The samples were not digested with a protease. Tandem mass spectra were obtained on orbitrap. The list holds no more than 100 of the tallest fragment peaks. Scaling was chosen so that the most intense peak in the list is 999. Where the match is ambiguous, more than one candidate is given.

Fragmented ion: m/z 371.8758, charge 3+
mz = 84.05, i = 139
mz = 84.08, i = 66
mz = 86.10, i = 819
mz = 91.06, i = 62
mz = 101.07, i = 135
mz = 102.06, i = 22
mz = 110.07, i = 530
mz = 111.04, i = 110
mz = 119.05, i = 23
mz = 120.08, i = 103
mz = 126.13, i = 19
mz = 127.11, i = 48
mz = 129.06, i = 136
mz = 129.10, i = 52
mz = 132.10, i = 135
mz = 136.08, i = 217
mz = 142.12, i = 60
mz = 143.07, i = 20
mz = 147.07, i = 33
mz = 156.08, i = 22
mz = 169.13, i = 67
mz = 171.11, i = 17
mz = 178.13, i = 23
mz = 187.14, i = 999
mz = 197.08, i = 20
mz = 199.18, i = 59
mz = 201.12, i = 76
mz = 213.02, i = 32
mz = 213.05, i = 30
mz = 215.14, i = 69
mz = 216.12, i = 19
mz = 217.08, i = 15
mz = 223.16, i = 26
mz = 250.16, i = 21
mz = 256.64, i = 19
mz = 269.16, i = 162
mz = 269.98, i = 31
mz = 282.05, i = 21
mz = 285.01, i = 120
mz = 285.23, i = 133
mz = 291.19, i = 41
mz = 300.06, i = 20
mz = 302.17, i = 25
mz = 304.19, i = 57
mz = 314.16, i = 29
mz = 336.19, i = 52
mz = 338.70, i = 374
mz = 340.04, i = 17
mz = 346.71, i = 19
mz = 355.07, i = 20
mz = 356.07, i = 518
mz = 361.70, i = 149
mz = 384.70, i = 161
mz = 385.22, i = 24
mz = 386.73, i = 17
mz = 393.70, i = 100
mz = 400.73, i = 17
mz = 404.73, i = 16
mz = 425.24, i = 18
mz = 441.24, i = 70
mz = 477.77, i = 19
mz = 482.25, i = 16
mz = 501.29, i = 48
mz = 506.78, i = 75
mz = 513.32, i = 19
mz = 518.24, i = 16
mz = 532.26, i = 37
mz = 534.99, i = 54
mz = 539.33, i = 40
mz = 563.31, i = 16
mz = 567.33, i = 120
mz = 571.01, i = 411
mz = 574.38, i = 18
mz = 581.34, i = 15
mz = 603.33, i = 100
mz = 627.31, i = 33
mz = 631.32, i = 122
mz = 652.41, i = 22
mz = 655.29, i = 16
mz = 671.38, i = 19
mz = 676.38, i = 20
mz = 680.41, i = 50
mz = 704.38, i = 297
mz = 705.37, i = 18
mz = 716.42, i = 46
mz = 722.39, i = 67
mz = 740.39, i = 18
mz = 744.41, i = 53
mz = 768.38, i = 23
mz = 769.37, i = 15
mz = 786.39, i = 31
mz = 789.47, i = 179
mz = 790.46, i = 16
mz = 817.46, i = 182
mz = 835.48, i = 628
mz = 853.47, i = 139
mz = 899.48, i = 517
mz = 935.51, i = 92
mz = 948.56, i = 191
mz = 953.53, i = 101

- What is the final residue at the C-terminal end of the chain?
  Leucine or isoleucine [L/I].

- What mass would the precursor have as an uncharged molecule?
  1112.606 Da, which is the difference m/z − 1.00728 multiplied by 3.

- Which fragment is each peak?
  132.10: y1 +L; 269.16: y2 +H; 671.38: y5 +RM[+15.9949]V; 336.19: y5++; 786.39: y6 +D; 393.70: y6++; 899.48: y7 +L; 506.78: y8++ +L; 215.14: b2 +TL; 304.19: y5-CH4SO++; 768.38: y6-H2O; 769.37: y6-NH3; 361.70: y6-CH4SO++; 384.70: y6-H2O++; 835.48: y7-CH4SO; 441.24: y7-H2O++; 948.56: y8-CH4SO; 425.24: b4-H2O; 581.34: b5-H2O; 187.14: a2; 385.22: internal-LDR; 518.24: internal-DRM[+15.9949]V; 532.26: internal-LDRM[+15.9949]; 86.10: immonium L/I; 110.07: immonium H

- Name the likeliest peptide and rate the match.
  TLLDRM[+15.9949]VHL
Estimated probability: 99%